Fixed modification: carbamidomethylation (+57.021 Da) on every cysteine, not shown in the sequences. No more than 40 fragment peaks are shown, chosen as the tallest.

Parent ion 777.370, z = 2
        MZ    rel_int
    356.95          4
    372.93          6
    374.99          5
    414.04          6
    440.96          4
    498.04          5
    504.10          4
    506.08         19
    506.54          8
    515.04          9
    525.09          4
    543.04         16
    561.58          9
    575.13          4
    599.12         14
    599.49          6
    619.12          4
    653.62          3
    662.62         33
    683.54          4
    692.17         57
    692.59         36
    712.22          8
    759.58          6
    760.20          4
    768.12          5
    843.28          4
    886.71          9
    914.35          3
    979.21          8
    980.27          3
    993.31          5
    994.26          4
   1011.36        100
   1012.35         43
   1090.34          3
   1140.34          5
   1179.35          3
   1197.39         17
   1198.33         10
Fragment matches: 356.95 = b3, 374.99 = y3, 414.04 = b4, 504.10 = y4, 506.08 = y9 2+, 515.04 = a5, 525.09 = b5-H2O, 543.04 = b5, 561.58 = y10-H2O 2+, 575.13 = y5, 599.12 = y11 2+, 692.17 = y12 2+, 712.22 = y6, 768.12 = prec-H2O 2+, 914.35 = y8, 979.21 = b9, 980.27 = b9 M+1, 993.31 = y9-H2O, 1011.36 = y9, 1012.35 = y9 M+1, 1140.34 = y10, 1197.39 = y11, 1198.33 = y11 M+1
Sequence: GIWGEPSDHAESIR (0.99)
Chemical formula: C67H100N20O23 | Matched intensity: 71% | Bond coverage: 9 of 13 | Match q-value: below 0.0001 | Neutral mass: 1552.725 Da | Order taken from the database: G1-I2, S7-D8, S12-R14

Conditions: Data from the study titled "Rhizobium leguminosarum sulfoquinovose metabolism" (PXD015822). This sample is of Rhizobium cf. leguminosarum origin. Sample details: material: whole cell lysate; treatment: sulfoquinovose. Cleavage enzyme: trypsin. Recorded with CID fragmentation (instrument: LTQ Orbitrap Elite). Fragment m/z values are accurate only to about 0.5.